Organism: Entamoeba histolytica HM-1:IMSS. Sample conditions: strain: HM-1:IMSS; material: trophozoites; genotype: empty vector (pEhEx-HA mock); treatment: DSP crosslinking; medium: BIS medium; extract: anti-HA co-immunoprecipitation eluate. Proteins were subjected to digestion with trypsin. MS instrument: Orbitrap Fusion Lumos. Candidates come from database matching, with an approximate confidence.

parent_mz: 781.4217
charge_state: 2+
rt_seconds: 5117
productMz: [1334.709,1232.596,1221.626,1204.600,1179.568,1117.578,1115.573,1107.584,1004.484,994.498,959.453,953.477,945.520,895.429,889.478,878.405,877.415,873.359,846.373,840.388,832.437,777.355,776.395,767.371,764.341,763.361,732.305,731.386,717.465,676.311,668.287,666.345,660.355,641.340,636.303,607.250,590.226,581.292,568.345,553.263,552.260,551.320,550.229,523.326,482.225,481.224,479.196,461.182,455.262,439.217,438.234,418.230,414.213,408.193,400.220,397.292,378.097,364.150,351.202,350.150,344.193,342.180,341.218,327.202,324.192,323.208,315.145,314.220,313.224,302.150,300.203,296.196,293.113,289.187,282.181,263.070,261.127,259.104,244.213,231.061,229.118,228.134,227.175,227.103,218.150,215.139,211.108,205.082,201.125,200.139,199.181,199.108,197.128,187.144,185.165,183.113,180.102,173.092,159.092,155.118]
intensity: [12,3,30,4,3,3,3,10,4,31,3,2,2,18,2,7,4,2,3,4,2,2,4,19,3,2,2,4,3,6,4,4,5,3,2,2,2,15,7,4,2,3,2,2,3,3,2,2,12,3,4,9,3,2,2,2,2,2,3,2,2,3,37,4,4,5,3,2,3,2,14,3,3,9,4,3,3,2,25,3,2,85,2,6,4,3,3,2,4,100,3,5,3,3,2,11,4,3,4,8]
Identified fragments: 218.150 y2 +AK, 289.187 y3 +A, 418.230 y4 +E, 581.292 y5 +Y, 767.371 y6 +W, 895.429 y7 +Q, 994.498 y8 +V, 1107.584 y9 +I, 1221.626 y10 +N, 1334.709 y11 +I, 228.134 b2 +NL, 341.218 b3 +I, 455.262 b4 +N, 568.345 b5 +I, 201.125 y2-NH3, 400.220 y4-H2O, 877.415 y7-H2O, 878.405 y7-NH3, 439.217 y7-H2O^2, 1204.600 y10-NH3, 211.108 b2-NH3, 323.208 b3-H2O, 324.192 b3-NH3, 438.234 b4-NH3, 551.320 b5-NH3, 200.139 a2, 313.224 a3, 199.181 int(LI-CO), 227.175 int(LI), 293.113 int(YE), 315.145 int(QW), 327.202 int(NIV), 350.150 int(WY), 364.150 int(YEA), 414.213 int(VQW), 461.182 int(WYE-H2O), 479.196 int(WYE), 550.229 int(WYEA), 607.250 int(QWYE), 159.092 imm(W)
Matches:
1. NLINIVQWYEAAK	0.99
Modifications: none | Theoretical neutral mass: 1560.8300 Da | Precursor error: -0.8 ppm | Explained intensity: 68% | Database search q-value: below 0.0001 | Protein match: CDP-diacylglycerol--inositol 3-phosphatidyltransferase (EHI_069630, C4LWQ0) | Organism: Entamoeba histolytica | Measured neutral mass: 1560.829 Da